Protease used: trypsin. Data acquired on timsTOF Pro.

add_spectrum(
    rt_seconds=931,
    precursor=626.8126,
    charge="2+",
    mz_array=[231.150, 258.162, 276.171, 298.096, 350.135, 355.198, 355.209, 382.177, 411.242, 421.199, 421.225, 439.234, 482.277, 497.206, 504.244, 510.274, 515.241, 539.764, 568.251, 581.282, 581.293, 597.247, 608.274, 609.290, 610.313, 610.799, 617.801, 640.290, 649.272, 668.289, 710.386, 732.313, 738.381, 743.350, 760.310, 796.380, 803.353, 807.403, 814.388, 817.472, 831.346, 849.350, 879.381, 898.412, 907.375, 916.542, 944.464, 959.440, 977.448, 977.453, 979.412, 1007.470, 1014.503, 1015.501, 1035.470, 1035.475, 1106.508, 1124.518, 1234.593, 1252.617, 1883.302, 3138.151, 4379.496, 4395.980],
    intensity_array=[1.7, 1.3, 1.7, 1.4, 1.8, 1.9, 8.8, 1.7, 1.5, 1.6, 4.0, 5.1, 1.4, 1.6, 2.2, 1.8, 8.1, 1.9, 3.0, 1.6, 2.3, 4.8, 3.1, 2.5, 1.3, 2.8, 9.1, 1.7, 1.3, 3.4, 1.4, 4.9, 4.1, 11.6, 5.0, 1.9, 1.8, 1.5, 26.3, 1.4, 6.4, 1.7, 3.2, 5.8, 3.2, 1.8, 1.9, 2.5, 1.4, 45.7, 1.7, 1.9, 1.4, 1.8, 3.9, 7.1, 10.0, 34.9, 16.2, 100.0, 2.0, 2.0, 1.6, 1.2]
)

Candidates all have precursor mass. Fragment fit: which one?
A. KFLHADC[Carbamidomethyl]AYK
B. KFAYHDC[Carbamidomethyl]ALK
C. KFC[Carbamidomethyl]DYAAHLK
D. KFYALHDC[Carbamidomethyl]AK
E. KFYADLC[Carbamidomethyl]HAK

E, peptide KFYADLC[Carbamidomethyl]HAK. Totals of matched b and y ions: 4 for A, 7 for B, 5 for C, 9 for D and 13 for E.

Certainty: 99%
Identified fragments:
ion	m/z
y3	355.209
y4	515.241
y6	743.350
y7	814.388
y8	977.453
y9	1124.518
b2	276.171
b3	439.234
b4	510.274
b6	738.381
b7	898.412
b8	1035.470
b9	1106.508
y7-H2O	796.380
y8-H2O	959.440
b2-H2O	258.162
b3-H2O	421.225
b5-NH3	608.274
a3	411.242
a4	482.277
a6	710.386
a8	1007.470
parent-H2O++	617.801
parent	1252.617
internal-C[Carbamidomethyl]H	298.096
internal-YAD	350.135
internal-FYA	382.177
internal-FYAD	497.206